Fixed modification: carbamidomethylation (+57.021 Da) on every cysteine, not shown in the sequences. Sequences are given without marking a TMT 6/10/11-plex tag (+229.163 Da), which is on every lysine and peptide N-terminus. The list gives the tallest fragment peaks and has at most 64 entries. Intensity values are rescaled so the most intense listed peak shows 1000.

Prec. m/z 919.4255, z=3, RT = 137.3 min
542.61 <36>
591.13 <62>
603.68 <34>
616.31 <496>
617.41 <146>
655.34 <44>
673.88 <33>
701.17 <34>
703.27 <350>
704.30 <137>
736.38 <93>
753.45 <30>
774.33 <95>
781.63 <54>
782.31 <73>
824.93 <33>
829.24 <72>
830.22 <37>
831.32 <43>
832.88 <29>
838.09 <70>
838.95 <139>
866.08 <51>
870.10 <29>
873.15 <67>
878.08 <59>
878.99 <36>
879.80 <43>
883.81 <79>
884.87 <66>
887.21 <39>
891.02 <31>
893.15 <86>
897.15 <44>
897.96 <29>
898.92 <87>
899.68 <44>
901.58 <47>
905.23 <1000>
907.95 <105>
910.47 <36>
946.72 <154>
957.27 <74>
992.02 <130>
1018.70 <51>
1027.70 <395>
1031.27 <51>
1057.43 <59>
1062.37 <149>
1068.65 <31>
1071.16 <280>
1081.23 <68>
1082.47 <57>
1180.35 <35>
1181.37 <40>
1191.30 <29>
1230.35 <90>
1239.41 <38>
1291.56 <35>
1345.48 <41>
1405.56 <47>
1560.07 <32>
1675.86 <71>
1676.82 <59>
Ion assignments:
ion	m/z
y6	616.31
y6+i	617.41
b5	701.17
y7	703.27
y7+i	704.30
y8	774.33
b7	957.27
b15^2	992.02
b16^2	1027.70
b17-H2O^2 or b17-NH3^2	1062.37
b17^2	1071.16
b9	1230.35
b22^2	1291.56
b10	1345.48
Likeliest peptide: VEDGAQQCLDCGLCFASPGSLSR - 0.90
PTMs: only the fixed ones
Chemical formula: C110[13C]4H183N32[15N]O40S3
Theoretical neutral mass: 2755.2567 Da
Precursor error: -0.7 ppm
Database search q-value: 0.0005
Protein match: Zinc finger protein 687 (ZNF687, Q8N1G0)
Organism: Homo sapiens

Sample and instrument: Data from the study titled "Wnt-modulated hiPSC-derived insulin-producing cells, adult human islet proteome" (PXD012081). The specimen is from Homo sapiens. Protease used: trypsin. Measured on Orbitrap Fusion (CID). Fragment m/z values are accurate only to about 0.5.